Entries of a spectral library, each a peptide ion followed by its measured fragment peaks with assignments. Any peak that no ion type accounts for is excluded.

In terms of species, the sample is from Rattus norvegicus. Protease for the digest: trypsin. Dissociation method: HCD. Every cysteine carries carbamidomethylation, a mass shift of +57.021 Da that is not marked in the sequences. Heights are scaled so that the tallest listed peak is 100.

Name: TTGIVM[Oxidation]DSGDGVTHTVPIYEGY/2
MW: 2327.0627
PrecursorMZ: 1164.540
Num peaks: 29
136.0764 9 immonium Y
182.0824 6 y1+
203.1035 8 b2+
242.1143 8 b3-H2O+
260.1245 15 b3+
345.2141 18 a4+
350.1366 10 y3-H2O+
373.2085 21 b4+
454.2676 9 b5-H2O+
472.2790 10 b5+
503.2480 21 int PIYE
531.2092 29 y4+
734.3408 7 b7+
741.3453 100 y6+
794.3747 7 b16++
842.9028 9 b17++
890.4355 7 b18-H2O++
1036.4979 8 b20-H2O++
1045.4872 8 b20++
1155.5396 9 parent-H2O++
1179.5701 8 y10+
1335.6495 7 y12+
1507.7073 7 y14+
1569.7103 14 b16-H2O+
1587.7360 46 b16+
1594.7262 8 y15+
1709.7471 8 y16+
1797.8590 11 b18+
1856.7992 12 y17+
Match confidence: 99%

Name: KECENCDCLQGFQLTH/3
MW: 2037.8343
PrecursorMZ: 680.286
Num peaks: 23
101.0714 17 immonium Q
110.0718 17 immonium H
120.0812 13 immonium F
133.0435 29 immonium C(cam)
156.0771 33 y1+
240.1349 36 b2-H2O+
257.1240 26 y2+
333.1567 12 int QGF
370.2097 22 y3+
406.7056 17 y7-H2O++
446.2405 12 int LQGF
468.6636 18 b7++
481.2417 12 y4-NH3+
498.2702 15 y4+
548.6812 12 b8++
645.3337 16 y5+
702.3579 100 y6+
813.3920 51 y7-NH3+
821.2932 11 b6+
830.4161 28 y7+
936.3168 24 b7+
943.5115 13 y8+
1209.4406 17 b9+
Match confidence: 99%